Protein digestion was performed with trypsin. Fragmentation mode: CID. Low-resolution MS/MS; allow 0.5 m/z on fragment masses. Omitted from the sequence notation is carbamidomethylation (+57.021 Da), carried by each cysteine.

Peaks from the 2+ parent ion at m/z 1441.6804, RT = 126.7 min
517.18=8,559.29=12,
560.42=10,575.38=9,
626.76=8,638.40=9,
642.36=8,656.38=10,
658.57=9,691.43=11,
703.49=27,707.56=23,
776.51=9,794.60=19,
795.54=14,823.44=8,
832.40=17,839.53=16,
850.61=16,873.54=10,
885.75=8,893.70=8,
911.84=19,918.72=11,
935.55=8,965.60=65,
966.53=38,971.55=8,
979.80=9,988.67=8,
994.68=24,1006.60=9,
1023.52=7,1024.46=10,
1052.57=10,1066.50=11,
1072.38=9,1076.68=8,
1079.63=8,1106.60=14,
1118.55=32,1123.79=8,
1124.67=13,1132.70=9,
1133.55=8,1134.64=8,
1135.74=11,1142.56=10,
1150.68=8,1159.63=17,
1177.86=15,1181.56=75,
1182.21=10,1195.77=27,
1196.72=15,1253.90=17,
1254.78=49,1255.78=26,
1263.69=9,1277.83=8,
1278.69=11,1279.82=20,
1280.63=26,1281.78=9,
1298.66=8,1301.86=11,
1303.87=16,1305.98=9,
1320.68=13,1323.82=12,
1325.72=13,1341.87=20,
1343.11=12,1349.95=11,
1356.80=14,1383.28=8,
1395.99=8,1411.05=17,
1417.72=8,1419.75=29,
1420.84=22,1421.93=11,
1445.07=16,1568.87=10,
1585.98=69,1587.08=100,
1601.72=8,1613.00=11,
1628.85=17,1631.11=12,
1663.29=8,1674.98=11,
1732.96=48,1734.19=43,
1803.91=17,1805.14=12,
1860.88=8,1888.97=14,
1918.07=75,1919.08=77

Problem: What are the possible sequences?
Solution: [-17.0265]-QPTPDKAEDNAFFPSPYSLSQYTAPK (near certain)

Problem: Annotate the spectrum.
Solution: 707.56 y6; 794.60 y7; 994.68 y9; 1254.78 y11; 1341.87 y12; 1585.98 y14; 1732.96 y15; 1803.91 y16; 1918.07 y17; 1181.56 y21(2+); 850.61 b8; 965.60 b9; 1079.63 b10; 1150.68 b11; 1628.85 b15; 1888.97 b17; 776.51 y7-H2O; 1323.82 y12-H2O; 1568.87 y14-NH3; 703.49 b7-H2O; 1132.70 b11-H2O; 1280.63 b12-NH3; 966.53 b9+i; 1255.78 y11+i; 1281.78 b12-NH3+i; 1919.08 y17+i

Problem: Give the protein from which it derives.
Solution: Protein/nucleic acid deglycase HchA (hchA, A6QEK3), residues 11 to 36.